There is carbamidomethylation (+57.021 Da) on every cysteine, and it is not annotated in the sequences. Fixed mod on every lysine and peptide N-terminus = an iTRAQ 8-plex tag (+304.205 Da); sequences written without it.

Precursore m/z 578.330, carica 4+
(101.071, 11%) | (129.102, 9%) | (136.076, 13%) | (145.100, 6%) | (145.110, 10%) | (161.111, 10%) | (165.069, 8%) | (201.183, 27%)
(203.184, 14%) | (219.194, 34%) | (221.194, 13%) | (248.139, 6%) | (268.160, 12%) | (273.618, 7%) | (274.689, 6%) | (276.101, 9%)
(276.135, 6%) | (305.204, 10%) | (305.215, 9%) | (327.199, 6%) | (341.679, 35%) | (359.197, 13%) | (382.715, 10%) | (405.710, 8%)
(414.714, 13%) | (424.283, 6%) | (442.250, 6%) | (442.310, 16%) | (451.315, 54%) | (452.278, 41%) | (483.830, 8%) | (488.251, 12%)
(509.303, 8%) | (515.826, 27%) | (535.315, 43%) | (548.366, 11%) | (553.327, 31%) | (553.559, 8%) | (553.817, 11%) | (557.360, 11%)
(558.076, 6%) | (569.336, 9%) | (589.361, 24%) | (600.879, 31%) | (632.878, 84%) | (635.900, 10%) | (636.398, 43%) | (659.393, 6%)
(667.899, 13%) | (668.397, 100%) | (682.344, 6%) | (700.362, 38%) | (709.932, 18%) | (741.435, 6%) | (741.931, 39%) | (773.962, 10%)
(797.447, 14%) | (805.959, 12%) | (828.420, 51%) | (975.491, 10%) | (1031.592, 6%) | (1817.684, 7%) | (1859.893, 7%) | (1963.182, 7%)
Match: FTM[Oxidation]QFASFM[Oxidation]KK (confidence 90%)
Mods: oxidation on M3 and oxidation on M9; Monoisotopic mass: 2309.2680 Da; Share of listed intensity explained: 66%; Bonds covered: 10 of 10; Order not fixed by the main ion series: none
Fragment assignments: y1 +K at 451.315, y2++ +K at 442.310, y3++ +M[Oxidation] at 515.826, y4++ +F at 589.361, y5++ +S at 632.878, y6++ +A at 668.397, y7++ +F at 741.931, y8++ +Q at 805.959, b1 +F at 452.278, b2 +T at 553.327, b3 +M[Oxidation] at 700.362, b4 +Q at 828.420, b5 +F at 975.491, y3-CH4SO++ at 483.830, y4-CH4SO++ at 557.360, y5-CH4SO++ at 600.879, y6-CH4SO++ at 636.398, y6-H2O++ at 659.393, y7-CH4SO++ at 709.932, y8-CH4SO++ at 773.962, y8-NH3++ at 797.447, b2-H2O at 535.315, b3-H2O at 682.344, a1 at 424.283, int. QF-CO at 248.139, int. M[Oxidation]Q at 276.101, int. QF at 276.135, imm. Q at 101.071, whole tag at 305.215

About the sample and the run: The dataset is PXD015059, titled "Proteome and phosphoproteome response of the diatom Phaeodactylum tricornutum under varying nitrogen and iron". This one is from Phaeodactylum tricornutum. Measured on LTQ Orbitrap Velos.